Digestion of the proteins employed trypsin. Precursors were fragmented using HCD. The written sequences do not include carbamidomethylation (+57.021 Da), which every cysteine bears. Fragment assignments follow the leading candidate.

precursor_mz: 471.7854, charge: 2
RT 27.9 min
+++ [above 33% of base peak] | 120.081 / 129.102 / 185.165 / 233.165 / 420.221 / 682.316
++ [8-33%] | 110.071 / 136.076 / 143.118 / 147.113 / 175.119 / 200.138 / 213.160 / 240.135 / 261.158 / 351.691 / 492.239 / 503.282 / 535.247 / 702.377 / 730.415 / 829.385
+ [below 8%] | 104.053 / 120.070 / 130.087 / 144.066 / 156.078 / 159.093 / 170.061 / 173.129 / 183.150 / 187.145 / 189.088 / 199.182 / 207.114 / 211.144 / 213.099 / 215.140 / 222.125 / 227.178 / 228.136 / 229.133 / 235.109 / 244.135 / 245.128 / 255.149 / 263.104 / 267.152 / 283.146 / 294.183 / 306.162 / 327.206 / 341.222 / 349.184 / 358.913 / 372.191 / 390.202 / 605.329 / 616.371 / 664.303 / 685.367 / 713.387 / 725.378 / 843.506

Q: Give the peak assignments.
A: 129.102 -> y1-H2O, 130.087 -> y1-NH3, 147.113 -> y1, 185.165 -> a2, 213.160 -> b2, 244.135 -> y2-NH3, 261.158 -> y2, 327.206 -> b3, 372.191 -> y3-H2O, 390.202 -> y3, 503.282 -> y4, 616.371 -> y5, 713.387 -> y6-NH3, 730.415 -> y6, 843.506 -> y7

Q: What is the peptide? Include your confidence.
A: VLNLLENK (confidence 0.99)